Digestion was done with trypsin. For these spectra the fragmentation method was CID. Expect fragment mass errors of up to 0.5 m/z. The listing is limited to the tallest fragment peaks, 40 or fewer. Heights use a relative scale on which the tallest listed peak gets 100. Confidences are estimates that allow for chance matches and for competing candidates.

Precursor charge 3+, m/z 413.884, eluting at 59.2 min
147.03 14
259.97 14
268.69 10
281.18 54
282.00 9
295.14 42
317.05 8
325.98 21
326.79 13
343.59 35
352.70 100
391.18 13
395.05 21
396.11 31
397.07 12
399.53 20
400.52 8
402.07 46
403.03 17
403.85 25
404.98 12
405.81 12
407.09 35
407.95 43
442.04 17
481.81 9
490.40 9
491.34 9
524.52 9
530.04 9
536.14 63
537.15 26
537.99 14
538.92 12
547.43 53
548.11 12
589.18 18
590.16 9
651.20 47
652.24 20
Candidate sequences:
  GRIDFDEFLK (99%)
Modified residues: none
Calculated mass: 1238.6295 Da
Share of listed intensity explained: 63%
Bonds covered: 7 of 9
Measured neutral mass: 1238.630 Da
Order taken from the database: R2-D4
Marked peaks: y1+ at 147.03 | y2+ at 259.97 | y3+ at 407.09 | y4+ at 536.14 | y4++ at 268.69 | y5+ at 651.20 | y5++ at 325.98 | y6++ at 399.53 | y9+++ at 395.05 | b4+ at 442.04 | b5+ at 589.18 | b5++ at 295.14 | b6++ at 352.70 | b9++ at 547.43 | b6-H2O++ at 343.59 | prec-H2O+++ at 407.95 | y4+ isotope at 537.15 | y5+ isotope at 652.24